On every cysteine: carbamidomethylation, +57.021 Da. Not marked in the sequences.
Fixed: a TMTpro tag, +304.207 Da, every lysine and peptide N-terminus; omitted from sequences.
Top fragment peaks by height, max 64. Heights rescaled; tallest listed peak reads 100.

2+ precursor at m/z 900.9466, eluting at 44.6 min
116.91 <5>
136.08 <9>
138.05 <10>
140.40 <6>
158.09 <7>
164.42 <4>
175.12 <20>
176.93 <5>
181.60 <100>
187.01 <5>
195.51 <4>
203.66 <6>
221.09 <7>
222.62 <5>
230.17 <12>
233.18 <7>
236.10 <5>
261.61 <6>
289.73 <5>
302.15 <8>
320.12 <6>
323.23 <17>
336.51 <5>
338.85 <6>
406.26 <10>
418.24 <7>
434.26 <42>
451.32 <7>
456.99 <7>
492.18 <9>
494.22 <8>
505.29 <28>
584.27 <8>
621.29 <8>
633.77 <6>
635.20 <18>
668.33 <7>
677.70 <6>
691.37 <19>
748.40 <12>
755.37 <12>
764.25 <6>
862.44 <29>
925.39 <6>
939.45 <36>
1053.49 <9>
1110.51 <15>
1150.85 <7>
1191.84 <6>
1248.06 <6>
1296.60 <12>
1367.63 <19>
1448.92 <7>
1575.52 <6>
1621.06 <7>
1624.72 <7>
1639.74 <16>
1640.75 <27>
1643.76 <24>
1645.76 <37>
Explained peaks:
y1 175.12
y4 418.24
y6 668.33
y7 755.37
y9 939.45
y10 1053.49
y11 1110.51
y12 1296.60
y13 1367.63
b1 434.26
b2 505.29
b3 691.37
b4 748.40
b5 862.44
y1-17 158.09
y3-17 302.15
a1 406.26
internal-PSSSYV 621.29
imm(Y) 136.08
ID: EAWGNPSSSYVSGR
Certainty: 0.99
Competing matches: n/a
PTMs: only the fixed ones
Chemical formula: C72[13C]7H118N20[15N]2O26
Theoretical neutral mass: 1799.8763 Da
From protein: Selenocysteine lyase (Scly, Q9JLI6)
Observed mass: 1799.879 Da
Order taken from the database: P6-S7, S9-Y10, V11-G13

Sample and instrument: The sample was taken from Mus musculus. The sample: material: liver; mixed channels: liver from 8 mouse strains (129S1/SvImJ, A/J, C57BL/6J, CAST/EiJ, NOD/ShiLtJ, NZO/HlLtJ, PWK/PhJ, WSB/EiJ). The digesting enzyme was trypsin. Acquisition details: instrument Orbitrap Eclipse, fragmentation HCD.